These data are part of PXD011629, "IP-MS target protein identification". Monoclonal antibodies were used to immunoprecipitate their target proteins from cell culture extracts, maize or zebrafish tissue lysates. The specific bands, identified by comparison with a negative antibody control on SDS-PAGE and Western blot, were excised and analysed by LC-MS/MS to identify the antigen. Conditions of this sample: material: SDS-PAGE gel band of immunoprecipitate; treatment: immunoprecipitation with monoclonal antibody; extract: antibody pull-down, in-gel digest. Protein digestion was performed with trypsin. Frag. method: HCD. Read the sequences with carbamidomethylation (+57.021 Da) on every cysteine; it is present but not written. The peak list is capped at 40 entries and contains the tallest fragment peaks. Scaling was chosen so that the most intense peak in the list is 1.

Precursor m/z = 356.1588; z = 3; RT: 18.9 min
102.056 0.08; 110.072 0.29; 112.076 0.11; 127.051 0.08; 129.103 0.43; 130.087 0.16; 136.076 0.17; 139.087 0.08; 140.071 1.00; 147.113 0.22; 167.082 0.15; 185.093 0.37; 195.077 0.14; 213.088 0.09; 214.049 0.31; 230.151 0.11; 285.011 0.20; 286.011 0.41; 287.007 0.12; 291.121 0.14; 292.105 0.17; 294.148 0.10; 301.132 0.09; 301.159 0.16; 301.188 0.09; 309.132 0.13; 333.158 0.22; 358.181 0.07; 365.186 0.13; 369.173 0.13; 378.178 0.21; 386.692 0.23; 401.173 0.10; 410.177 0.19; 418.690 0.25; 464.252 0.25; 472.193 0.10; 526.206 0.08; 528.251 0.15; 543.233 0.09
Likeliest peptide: ETGNHYAM(ox)K, 99%
Modified residues: oxidation on M8 | Elemental formula: C44H67N13O16S | Calculated monoisotopic mass: 1065.4549 Da | Share of listed intensity explained: 47% | Bond coverage: 6 of 8 | From protein: cAMP-dependent protein kinase catalytic subunit alpha (PRKACA, P17612) | Protein's organism: Homo sapiens
What each peak is: {"129.103": "y1-H2O", "110.072": "imm H", "464.252": "y4-CH4SO", "418.690": "y7++", "386.692": "y7-CH4SO++", "333.158": "y5++", "147.113": "y1", "410.177": "y7-NH3++", "136.076": "imm Y", "301.159": "y5-CH4SO++", "130.087": "y1-NH3", "528.251": "y4", "309.132": "int. GNH", "365.186": "y3", "230.151": "y2-CH4SO", "294.148": "y2", "472.193": "int. GNHY", "213.088": "b2-H2O", "301.188": "y3-CH4SO", "102.056": "a1"}